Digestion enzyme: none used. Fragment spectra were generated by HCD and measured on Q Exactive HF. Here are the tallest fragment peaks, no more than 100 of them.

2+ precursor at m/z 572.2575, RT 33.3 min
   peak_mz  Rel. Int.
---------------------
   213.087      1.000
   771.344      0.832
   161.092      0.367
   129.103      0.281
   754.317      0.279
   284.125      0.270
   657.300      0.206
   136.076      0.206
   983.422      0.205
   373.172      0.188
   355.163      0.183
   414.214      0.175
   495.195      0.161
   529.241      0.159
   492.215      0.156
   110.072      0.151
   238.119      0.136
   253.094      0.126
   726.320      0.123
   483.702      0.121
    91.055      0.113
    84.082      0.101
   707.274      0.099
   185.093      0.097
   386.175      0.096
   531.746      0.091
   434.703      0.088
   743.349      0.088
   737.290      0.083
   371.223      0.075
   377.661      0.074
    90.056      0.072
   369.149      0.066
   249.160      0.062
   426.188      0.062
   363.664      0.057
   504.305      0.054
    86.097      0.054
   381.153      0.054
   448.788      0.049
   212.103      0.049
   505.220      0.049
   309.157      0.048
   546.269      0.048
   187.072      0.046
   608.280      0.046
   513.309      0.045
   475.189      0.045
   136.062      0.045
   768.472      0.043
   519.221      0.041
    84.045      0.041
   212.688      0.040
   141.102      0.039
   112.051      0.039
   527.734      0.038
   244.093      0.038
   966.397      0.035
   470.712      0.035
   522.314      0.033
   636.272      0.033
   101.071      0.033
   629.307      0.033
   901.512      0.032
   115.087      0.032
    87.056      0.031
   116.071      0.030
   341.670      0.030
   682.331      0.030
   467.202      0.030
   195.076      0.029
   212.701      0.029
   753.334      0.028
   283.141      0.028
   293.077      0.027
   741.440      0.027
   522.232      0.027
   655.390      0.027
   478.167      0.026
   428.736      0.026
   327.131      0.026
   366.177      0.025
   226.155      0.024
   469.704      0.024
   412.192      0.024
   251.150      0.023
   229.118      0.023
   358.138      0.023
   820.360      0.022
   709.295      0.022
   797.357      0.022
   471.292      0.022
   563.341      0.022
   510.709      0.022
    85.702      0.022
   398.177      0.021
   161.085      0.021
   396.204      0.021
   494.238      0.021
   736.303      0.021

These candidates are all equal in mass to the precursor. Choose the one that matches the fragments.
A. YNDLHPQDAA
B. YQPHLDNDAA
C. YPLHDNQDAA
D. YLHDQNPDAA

(D)
Matched ions (b and y): 6 for A, 6 for B, 6 for C and 12 for D.

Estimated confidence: 0.99
Fragment annotation: 90.06 y1, 161.09 y2, 373.17 y4, 414.21 b3, 529.24 b4, 657.30 b5, 771.34 b6, 386.18 b6++, 434.70 b7++, 983.42 b8, 492.22 b8++, 527.73 b9++, 355.16 y4-H2O, 396.20 b3-H2O, 753.33 b6-H2O, 754.32 b6-NH3, 377.66 b6-NH3++, 426.19 b7-NH3++, 966.40 b8-NH3, 483.70 b8-NH3++, 519.22 b9-NH3++, 249.16 a2, 629.31 a5, 743.35 a6, 185.09 internal PD-CO, 187.07 internal DA, 212.10 internal NP, 213.09 internal PD, 244.09 internal DQ, 251.15 internal LH, 253.09 internal HD, 284.13 internal PDA, 327.13 internal NPD, 358.14 internal DQN, 366.18 internal LHD, 381.15 internal HDQ, 494.24 internal LHDQ, 495.20 internal HDQN, 84.05 Q-NH3 immonium, 86.10 L/I immonium, 87.06 N immonium, 101.07 Q immonium, 110.07 H immonium, 136.08 Y immonium